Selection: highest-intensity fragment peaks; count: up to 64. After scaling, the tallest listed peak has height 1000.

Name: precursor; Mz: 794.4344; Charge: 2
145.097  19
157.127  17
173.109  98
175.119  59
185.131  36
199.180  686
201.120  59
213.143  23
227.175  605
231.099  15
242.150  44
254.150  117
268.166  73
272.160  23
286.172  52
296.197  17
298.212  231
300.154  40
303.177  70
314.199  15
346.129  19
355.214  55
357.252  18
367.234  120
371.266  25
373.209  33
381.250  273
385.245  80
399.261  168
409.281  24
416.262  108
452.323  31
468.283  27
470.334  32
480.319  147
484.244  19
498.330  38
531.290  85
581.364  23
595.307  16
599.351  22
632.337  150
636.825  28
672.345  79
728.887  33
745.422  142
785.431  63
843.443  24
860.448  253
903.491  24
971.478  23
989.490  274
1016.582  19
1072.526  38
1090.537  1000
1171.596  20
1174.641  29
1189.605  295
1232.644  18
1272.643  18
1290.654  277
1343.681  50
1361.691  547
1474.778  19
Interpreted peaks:
- 175.119: y1
- 303.177: y2
- 416.262: y3
- 531.290: y4
- 632.337: y5
- 745.422: y6
- 860.448: y7
- 989.490: y8
- 1090.537: y9
- 1189.605: y10
- 595.307: y10^2+
- 1290.654: y11
- 1361.691: y12
- 1474.778: y13
- 227.175: b2
- 298.212: b3
- 399.261: b4
- 498.330: b5
- 843.443: b8
- 971.478: y8-18
- 1072.526: y9-18
- 1171.596: y10-18
- 1272.643: y11-18
- 636.825: y11-18^2+
- 1343.681: y12-18
- 672.345: y12-18^2+
- 728.887: y13-18^2+
- 381.250: b4-18
- 480.319: b5-18
- 581.364: b6-18
- 199.180: a2
- 371.266: a4
- 470.334: a5
- 785.431: prec-18^2+
- 231.099: internal-TE
- 242.150: internal-IQ
- 254.150: internal-ATV-18
- 272.160: internal-ATV
- 373.209: internal-ATVT
- 385.245: internal-IATV
Ranking:
1. IIATVTEDLTDIQR 99%
PTMs: none
Explained intensity: 88%
Bonds covered: 13 of 13
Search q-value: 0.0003
Protein match: TEP1-F (HPBE_LOCUS11387, A0A3P7YK03)
Residues: 363-376
Taxon: Heligmosomoides polygyrus

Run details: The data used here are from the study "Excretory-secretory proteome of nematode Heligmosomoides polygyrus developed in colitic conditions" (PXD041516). Sample: Heligmosomoides polygyrus bakeri. Sample conditions: material: excretory-secretory products; time: L4 stage (6 days post infection). The proteins were cleaved with trypsin. MS/MS acquired on LTQ Orbitrap Elite.